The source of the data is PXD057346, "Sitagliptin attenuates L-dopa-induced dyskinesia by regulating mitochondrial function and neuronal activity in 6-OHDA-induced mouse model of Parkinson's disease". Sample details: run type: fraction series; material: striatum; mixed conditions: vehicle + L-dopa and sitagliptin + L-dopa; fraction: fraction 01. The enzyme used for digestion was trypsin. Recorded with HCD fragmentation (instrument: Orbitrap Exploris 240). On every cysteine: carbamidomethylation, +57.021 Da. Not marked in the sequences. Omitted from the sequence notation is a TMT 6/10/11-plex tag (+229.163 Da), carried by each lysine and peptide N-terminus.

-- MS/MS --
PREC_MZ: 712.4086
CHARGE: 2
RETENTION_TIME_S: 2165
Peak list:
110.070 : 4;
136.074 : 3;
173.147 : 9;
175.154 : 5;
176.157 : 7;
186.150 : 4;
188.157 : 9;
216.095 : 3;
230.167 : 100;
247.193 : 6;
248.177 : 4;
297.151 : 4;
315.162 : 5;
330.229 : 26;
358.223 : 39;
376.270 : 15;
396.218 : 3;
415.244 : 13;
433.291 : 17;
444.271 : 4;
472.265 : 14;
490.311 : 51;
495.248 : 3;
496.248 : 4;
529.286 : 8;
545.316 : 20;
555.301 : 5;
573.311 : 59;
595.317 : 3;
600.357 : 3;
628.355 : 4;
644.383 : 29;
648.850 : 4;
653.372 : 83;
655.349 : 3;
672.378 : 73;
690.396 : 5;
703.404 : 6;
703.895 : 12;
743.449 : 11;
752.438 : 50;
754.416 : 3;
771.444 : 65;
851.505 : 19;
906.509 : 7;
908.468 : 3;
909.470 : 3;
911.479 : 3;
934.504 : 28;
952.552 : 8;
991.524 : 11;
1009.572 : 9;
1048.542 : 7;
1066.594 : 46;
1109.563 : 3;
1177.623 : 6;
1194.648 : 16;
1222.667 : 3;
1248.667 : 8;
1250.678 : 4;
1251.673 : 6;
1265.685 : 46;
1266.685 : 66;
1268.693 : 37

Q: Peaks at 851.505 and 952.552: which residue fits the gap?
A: Delta = 101.047; match: threonine (T) (residue mass 101.048).

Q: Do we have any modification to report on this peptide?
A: Nope.

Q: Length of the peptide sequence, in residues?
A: It contains 10 residues.

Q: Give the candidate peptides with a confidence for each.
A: QGGTVVYGGK
How sure: secure

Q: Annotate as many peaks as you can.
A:
- 136.074: immonium Y
- 216.095: GGT internal
- 230.167: cleaved tag
- 315.162: GGTV internal
- 330.229: a1
- 358.223: b1
- 376.270: y1
- 415.244: b2
- 433.291: y2
- 444.271: a3
- 472.265: b3
- 490.311: y3
- 545.316: a4
- 555.301: b4-H2O
- 573.311: b4
- 644.383: a5
- 653.372: y4
- 655.349: b5-NH3
- 672.378: b5
- 703.404: precursor-H2O++
- 703.895: precursor-NH3++
- 743.449: a6
- 752.438: y5
- 754.416: b6-NH3
- 771.444: b6
- 851.505: y6
- 906.509: a7
- 934.504: b7
- 952.552: y7
- 991.524: b8
- 1009.572: y8
- 1048.542: b9
- 1066.594: y9

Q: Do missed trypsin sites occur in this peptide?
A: It has none.